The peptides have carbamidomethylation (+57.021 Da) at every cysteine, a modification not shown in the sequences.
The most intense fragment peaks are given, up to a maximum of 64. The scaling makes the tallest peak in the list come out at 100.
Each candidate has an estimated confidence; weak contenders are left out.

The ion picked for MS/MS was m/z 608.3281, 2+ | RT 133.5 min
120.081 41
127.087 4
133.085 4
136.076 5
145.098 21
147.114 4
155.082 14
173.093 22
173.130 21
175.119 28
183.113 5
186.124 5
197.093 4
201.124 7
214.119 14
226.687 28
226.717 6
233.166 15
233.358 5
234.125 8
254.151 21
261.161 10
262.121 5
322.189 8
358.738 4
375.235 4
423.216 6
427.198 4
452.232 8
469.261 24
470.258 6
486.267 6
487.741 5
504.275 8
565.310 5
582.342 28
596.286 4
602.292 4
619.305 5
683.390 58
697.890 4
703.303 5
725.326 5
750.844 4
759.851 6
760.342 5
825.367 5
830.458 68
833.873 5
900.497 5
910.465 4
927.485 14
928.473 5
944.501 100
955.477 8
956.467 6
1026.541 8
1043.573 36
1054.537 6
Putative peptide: ATVNFTLFFR
Match confidence: confident
Alternative assignments: none
Elemental formula: C59H86N14O14; Bond coverage: 8 of 9; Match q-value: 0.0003; Neutral mass: 1214.642 Da; Order taken from the database: A1-T2
Peak identities: 175.119: y1, 322.189: y2, 469.261: y3, 582.342: y4, 683.390: y5, 830.458: y6, 944.501: y7, 1043.573: y8, 173.093: b2, 452.232: y3-NH3, 565.310: y4-NH3, 927.485: y7-NH3, 1026.541: y8-NH3, 155.082: b2-H2O, 254.151: b3-H2O, 145.098: a2, 173.130: int. TV-CO, 183.113: int. TV-H2O, 186.124: int. VN-CO, 201.124: int. TV, 214.119: int. VN, 233.166: int. LF-CO, 234.125: int. NF-CO, 261.161: int. LF, 262.121: int. NF, 120.081: F immonium

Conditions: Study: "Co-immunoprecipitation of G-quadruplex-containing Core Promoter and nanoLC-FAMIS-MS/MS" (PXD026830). Sample species: Homo sapiens. Sample conditions: strain: HEK293T; material: nuclear extract; extract: pull-down with biotinylated G4-containing core promoter DNA; treatment: TMPyP4; dose: 20 µM. The protease used was trypsin. Fragmentation was carried out by HCD, with Orbitrap Exploris 480 as the instrument.